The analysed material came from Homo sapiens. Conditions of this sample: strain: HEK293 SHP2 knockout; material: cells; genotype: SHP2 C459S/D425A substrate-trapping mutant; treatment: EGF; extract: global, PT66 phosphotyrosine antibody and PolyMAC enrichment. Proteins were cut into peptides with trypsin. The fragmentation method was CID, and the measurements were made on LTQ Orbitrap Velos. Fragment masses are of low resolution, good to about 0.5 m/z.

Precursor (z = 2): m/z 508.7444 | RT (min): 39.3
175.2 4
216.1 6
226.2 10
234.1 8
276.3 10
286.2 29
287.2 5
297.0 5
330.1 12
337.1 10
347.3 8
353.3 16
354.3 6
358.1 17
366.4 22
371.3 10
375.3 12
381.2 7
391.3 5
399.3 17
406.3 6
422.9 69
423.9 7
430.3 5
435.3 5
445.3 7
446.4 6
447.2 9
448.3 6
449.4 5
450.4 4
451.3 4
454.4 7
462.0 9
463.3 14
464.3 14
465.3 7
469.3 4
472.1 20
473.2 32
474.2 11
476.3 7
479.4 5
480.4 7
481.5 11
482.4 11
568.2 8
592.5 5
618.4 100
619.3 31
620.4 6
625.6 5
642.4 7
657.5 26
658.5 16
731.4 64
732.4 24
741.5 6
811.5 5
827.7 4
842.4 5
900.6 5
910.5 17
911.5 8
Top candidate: GDIIY(ph)VTR
Assignment confidence: 0.99
Modifications: phosphorylation on Y5
Monoisotopic mass: 1015.4740 Da
Mass error: +0.3 ppm
Matched intensity: 50%
Bond coverage: 7 of 7
Protein's organism: Homo sapiens
Precursor neutral mass: 1015.474 Da
Order not fixed by the main ion series: none
Matched peaks:
y1 175.2
y2 276.3
y3 375.3
y4 618.4
y5 731.4
y5++ 366.4
y6++ 422.9
y7++ 480.4
b3 286.2
b4 399.3
b5 642.4
b6 741.5
b7 842.4
b4-H2O 381.2
a4 371.3
y4 isotope 619.3
y5 isotope 732.4